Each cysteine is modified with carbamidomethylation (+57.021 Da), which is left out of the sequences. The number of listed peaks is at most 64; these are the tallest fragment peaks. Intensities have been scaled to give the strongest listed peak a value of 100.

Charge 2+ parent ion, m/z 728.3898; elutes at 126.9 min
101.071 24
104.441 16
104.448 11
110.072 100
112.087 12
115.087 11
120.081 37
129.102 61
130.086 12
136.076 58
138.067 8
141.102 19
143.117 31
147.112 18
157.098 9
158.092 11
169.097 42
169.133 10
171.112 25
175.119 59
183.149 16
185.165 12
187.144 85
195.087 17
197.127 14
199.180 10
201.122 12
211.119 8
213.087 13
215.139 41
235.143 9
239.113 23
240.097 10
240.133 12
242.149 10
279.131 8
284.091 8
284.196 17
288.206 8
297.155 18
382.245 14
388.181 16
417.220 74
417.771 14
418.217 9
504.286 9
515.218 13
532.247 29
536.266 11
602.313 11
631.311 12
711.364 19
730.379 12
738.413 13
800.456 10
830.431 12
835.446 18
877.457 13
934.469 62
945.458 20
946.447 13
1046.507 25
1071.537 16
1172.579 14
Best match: GLLTHGFVVDGQGR (high)
Theoretical neutral mass: 1454.7630 Da
Protein: Isoleucine--tRNA ligase (ileS, Q7WKD5)
Position in protein: 609-622
Observed mass: 1454.765 Da
Identified fragments:
* 101.071 = imm. Q
* 110.072 = imm. H
* 112.087 = imm. R-NH3
* 120.081 = imm. F
* 143.117 = a2
* 158.092 = y1-NH3
* 171.112 = b2
* 175.119 = y1
* 284.196 = b3
* 417.220 = y4
* 504.286 = b5-H2O
* 515.218 = y5-NH3
* 532.247 = y5
* 536.266 = y10^2
* 631.311 = y6
* 730.379 = y7
* 877.457 = y8
* 934.469 = y9
* 1071.537 = y10
* 1172.579 = y11

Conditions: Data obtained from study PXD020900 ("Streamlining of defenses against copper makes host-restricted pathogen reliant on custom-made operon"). The sample was prepared from Bordetella bronchiseptica. Sample details: material: cells; medium: Stainer-Scholte medium. The protease used was trypsin. Acquisition instrument: Q Exactive.